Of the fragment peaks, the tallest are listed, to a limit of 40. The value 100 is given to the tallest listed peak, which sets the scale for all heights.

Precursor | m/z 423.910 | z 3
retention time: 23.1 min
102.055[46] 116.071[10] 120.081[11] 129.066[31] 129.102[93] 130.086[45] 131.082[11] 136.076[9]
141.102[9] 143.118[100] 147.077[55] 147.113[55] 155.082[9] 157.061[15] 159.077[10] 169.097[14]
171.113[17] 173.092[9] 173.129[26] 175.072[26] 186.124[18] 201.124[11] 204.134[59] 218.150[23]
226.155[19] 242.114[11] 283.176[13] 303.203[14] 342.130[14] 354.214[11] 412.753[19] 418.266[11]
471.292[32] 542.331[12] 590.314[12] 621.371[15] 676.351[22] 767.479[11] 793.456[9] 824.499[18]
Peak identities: 129.10 is y1-H2O; 130.09 is y1-NH3; 147.08 is a2; 147.11 is y1; 157.06 is b2-H2O; 175.07 is b2; 186.12 is y2-H2O; 204.13 is y2; 283.18 is int GPK; 303.20 is y3; 354.21 is int GPKA; 412.75 is y9 2+; 471.29 is y5; 542.33 is y6; 767.48 is y8; 824.50 is y9
Possible sequences:
#1 SSATVGPKAPAVGK - 99%
PTMs: none | Formula: C55H96N16O18 | Calculated monoisotopic mass: 1268.7089 Da | Explained intensity: 52% | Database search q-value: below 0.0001 | Source protein: Histone H2AX (H2ax, P27661) | Neutral mass: 1268.708 Da

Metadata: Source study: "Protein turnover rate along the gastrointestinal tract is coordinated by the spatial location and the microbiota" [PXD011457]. The sample comes from Mus musculus. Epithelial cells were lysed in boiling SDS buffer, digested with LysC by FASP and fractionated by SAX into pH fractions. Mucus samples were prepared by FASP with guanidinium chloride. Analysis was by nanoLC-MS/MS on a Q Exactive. Conditions of this sample: fraction: SAX fraction pH 11. Ion dissociation was performed by HCD.